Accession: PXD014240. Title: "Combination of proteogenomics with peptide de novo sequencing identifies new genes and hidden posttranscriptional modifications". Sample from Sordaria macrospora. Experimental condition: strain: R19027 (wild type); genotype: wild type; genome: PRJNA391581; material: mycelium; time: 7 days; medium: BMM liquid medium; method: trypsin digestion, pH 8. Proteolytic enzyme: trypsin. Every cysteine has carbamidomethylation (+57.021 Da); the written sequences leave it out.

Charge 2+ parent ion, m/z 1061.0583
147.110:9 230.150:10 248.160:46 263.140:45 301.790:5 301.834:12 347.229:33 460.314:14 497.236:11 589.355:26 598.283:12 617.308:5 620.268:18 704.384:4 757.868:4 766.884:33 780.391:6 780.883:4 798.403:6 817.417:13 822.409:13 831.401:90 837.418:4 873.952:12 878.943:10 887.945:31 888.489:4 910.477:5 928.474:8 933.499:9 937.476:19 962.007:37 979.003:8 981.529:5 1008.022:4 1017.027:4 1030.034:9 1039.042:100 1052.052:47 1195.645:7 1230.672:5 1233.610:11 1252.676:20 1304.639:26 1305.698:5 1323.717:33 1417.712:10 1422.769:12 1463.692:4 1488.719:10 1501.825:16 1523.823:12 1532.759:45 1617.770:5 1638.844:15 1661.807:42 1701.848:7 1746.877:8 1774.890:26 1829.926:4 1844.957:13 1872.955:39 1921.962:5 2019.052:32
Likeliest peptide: unknown
Measured neutral mass: 2120.102 Da